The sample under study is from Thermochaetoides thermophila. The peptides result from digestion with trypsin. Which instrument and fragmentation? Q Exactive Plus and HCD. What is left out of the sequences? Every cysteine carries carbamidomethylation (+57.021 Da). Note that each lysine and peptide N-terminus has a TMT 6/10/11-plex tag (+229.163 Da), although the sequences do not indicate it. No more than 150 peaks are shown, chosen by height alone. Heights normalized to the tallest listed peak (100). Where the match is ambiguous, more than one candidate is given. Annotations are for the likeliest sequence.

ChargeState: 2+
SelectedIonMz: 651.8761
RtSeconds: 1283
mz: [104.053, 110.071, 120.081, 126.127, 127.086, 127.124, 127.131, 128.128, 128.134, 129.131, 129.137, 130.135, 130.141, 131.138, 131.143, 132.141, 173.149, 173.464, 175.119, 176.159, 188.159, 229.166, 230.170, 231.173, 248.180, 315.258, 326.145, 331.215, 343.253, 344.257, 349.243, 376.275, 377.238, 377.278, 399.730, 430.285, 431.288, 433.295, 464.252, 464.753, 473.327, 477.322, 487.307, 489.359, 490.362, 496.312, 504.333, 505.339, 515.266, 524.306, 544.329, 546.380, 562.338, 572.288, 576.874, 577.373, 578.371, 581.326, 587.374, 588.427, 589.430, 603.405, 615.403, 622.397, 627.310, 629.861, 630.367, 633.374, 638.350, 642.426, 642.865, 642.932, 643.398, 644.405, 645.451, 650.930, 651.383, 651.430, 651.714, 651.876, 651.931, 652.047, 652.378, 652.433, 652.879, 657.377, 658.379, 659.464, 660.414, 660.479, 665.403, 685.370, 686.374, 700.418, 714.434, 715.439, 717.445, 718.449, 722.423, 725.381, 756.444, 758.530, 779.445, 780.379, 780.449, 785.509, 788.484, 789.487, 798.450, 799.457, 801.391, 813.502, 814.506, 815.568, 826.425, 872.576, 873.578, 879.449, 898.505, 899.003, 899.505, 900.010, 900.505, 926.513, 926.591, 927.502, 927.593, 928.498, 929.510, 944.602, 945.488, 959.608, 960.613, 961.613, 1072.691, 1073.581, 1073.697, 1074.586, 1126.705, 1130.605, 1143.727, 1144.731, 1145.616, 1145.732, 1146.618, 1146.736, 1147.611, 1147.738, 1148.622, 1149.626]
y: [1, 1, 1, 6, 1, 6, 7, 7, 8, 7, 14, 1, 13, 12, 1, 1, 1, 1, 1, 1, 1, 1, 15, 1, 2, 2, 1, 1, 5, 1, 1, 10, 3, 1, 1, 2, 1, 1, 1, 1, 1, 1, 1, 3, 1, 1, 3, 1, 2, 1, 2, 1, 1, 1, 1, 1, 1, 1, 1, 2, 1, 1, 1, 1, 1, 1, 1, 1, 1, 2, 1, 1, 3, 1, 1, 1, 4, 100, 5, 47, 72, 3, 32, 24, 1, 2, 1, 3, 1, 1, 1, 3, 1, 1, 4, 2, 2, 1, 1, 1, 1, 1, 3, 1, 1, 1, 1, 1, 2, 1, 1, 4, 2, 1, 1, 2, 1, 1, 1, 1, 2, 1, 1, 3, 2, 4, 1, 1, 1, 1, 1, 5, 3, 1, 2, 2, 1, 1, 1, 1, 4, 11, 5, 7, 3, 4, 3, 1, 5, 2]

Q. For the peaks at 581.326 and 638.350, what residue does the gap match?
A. The peaks are 57.024 apart, matching glycine (G) with residue mass 57.021.

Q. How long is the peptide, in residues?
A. Peptide length = 8 residues.

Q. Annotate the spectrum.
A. [(376.275, "y1 +K"), (477.322, "y2 +T"), (578.371, "y3 +T"), (665.403, "y4 +S"), (722.423, "y5 +G"), (779.445, "y6 +G"), (926.513, "y7 +F"), (377.238, "b1 +F"), (524.306, "b2 +F"), (581.326, "b3 +G"), (638.350, "b4 +G"), (725.381, "b5 +S"), (826.425, "b6 +T"), (349.243, "a1"), (496.312, "a2"), (642.865, "precursor-H2O 2+"), (651.876, "precursor 2+"), (120.081, "Imm-F"), (230.170, "cleaved tag"), (126.127, "reporter ion"), (127.124, "reporter ion"), (127.131, "reporter ion"), (128.128, "reporter ion"), (128.134, "reporter ion"), (129.131, "reporter ion"), (129.137, "reporter ion"), (130.135, "reporter ion"), (130.141, "reporter ion"), (131.138, "reporter ion"), (131.143, "reporter ion"), (132.141, "reporter ion isotope"), (231.173, "cleaved tag isotope"), (377.278, "y1 isotope"), (652.378, "precursor 2+ isotope"), (652.879, "precursor 2+ 2nd isotope"), (780.449, "y6 isotope")]

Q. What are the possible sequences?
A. FFGGSTTK [99%]
Looks chimeric with: LSGGVAVIK/2 at m/z 651.43, with b2 430.285, b3 487.307, y2 489.359, b4 544.329, y3 588.427, b5 643.398, y4 659.464, b6 714.434, y5 758.530, b7 813.502, y7 872.576, b8 926.591, y8 959.608